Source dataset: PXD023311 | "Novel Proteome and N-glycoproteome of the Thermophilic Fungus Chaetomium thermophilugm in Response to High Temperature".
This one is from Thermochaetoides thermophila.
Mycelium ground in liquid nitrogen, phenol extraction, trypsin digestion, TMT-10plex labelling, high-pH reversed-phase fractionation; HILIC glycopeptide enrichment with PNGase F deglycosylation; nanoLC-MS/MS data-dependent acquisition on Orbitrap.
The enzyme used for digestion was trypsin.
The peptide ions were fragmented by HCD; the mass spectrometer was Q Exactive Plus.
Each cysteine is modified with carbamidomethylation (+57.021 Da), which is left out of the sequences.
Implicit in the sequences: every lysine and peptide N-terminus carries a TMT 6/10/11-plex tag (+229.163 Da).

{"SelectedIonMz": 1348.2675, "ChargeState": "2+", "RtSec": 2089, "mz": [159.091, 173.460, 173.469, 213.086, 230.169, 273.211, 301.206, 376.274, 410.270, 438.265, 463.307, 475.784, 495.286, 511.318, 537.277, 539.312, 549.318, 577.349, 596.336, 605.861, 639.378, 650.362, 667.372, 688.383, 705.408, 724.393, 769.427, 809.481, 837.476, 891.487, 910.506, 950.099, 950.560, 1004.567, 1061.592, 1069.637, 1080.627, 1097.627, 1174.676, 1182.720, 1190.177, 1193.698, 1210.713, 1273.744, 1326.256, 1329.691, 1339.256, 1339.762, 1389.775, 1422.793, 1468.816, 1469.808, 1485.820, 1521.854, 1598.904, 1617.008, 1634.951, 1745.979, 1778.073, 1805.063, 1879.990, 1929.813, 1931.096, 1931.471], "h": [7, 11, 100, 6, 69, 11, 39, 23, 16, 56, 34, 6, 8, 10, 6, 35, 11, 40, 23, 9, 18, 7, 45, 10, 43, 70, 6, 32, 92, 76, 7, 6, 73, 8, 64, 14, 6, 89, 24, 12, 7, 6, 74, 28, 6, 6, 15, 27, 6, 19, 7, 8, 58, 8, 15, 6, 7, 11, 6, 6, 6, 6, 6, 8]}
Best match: AHTGAGILFLPDVIGIWQNSK
ID confidence: 0.99
Close rivals: none close
Modified residues: only the fixed ones
Matched intensity: 84%
Bond coverage: 19 of 20
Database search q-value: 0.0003
From protein: Putative cytoplasm protein (CTHT_0039900, G0S8P8)
Neutral mass: 2694.520 Da
Residues whose order the peaks leave open: P11-D12
Annotated peaks:
imm W: 159.091
internal-PD: 213.086
tag ion: 230.169
a1: 273.211
b1: 301.206
y1: 376.274
a2: 410.270
b2: 438.265
y2: 463.307
a3: 511.318
b3: 539.312
y3: 577.349
b4: 596.336
b10^2: 605.861
a5: 639.378
b5: 667.372
y4-17: 688.383
y4: 705.408
b6: 724.393
a7: 809.481
b7: 837.476
y5: 891.487
b8: 950.560
y6: 1004.567
y7: 1061.592
a9: 1069.637
b9: 1097.627
y8: 1174.676
a10: 1182.720
b10: 1210.713
y9: 1273.744
precursor-18^2: 1339.256
precursor-17^2: 1339.762
b12: 1422.793
y11: 1485.820
b13: 1521.854
y12: 1598.904
b14: 1634.951
y13: 1745.979
b16: 1805.063